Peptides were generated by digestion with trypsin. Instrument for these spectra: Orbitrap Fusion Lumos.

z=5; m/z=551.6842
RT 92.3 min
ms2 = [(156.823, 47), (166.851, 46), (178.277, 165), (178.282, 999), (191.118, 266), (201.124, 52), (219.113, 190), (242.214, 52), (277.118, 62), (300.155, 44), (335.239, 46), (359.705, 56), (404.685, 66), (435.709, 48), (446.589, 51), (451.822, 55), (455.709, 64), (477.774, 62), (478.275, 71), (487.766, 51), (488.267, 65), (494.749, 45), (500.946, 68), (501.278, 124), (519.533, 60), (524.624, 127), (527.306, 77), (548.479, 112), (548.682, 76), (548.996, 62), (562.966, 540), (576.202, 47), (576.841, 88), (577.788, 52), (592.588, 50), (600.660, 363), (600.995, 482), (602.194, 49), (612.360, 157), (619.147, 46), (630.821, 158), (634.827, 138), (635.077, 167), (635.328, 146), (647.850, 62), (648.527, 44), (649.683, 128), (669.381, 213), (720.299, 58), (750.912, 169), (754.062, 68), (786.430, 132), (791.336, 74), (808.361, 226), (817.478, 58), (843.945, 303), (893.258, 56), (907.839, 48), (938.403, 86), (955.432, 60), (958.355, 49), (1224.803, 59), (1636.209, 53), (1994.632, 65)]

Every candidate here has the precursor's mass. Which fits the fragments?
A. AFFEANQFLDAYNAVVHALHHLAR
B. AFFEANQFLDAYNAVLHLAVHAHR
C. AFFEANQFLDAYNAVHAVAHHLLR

AFFEANQFLDAYNAVVHALHHLAR, option A. Matched b and y ions: 19 for A, 17 for B and 17 for C.

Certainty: 0.99
Explained peaks: 817.478 -> y7; 477.774 -> y8++; 527.306 -> y9++; 576.841 -> y10++; 612.360 -> y11++; 669.381 -> y12++; 446.589 -> y12+++; 750.912 -> y13++; 500.946 -> y13+++; 786.430 -> y14++; 524.624 -> y14+++; 843.945 -> y15++; 562.966 -> y15+++; 600.660 -> y16+++; 649.683 -> y17+++; 754.062 -> y20+++; 219.113 -> b2; 808.361 -> b7; 955.432 -> b8; 791.336 -> b7-NH3; 938.403 -> b8-NH3; 191.118 -> a2; 277.118 -> internal-FE; 300.155 -> internal-LDA; 478.275 -> y8++ isotope; 600.995 -> y16+++ isotope